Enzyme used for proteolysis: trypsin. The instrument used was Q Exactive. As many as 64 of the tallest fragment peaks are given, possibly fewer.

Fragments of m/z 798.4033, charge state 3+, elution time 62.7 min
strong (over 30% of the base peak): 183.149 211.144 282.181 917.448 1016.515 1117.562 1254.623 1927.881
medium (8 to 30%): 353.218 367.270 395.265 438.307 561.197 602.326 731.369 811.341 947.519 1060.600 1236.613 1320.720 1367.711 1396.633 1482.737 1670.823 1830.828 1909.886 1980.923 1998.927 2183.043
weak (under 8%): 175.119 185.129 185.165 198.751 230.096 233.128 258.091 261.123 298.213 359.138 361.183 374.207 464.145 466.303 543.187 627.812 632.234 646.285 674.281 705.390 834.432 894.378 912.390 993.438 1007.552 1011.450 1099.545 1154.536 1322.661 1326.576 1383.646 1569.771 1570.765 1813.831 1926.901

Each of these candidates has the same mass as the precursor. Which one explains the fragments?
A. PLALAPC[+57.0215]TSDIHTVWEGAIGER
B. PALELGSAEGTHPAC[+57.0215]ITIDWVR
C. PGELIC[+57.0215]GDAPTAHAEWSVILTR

Best fit: A
b and y ions matched in the spectrum: 21 for A, 3 for B and 1 for C.

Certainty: very high
Assigned peaks: [(175.119, "y1+"), (183.149, "a2+"), (185.129, "int. LA"), (211.144, "b2+"), (230.096, "int. PC[+57.0215]-CO"), (258.091, "int. PC[+57.0215]"), (282.181, "b3+"), (298.213, "int. LAL"), (353.218, "int. ALAP"), (359.138, "int. PC[+57.0215]T"), (361.183, "y3+"), (367.270, "a4+"), (395.265, "b4+"), (438.307, "a5+"), (464.145, "int. C[+57.0215]TSD"), (466.303, "b5+"), (561.197, "int. PC[+57.0215]TSD"), (602.326, "y6+"), (627.812, "y11++"), (674.281, "int. PC[+57.0215]TSDI"), (731.369, "y7+"), (917.448, "y8+"), (1016.515, "y9+"), (1099.545, "y10-H2O+"), (1117.562, "y10+"), (1236.613, "y11-H2O+"), (1254.623, "y11+"), (1367.711, "y12+"), (1482.737, "y13+"), (1569.771, "y14+"), (1570.765, "y14+ iso1"), (1670.823, "y15+"), (1813.831, "y16-NH3+"), (1830.828, "y16+"), (1909.886, "y17-H2O+"), (1927.881, "y17+"), (1980.923, "y18-H2O+"), (1998.927, "y18+"), (2183.043, "y20+")]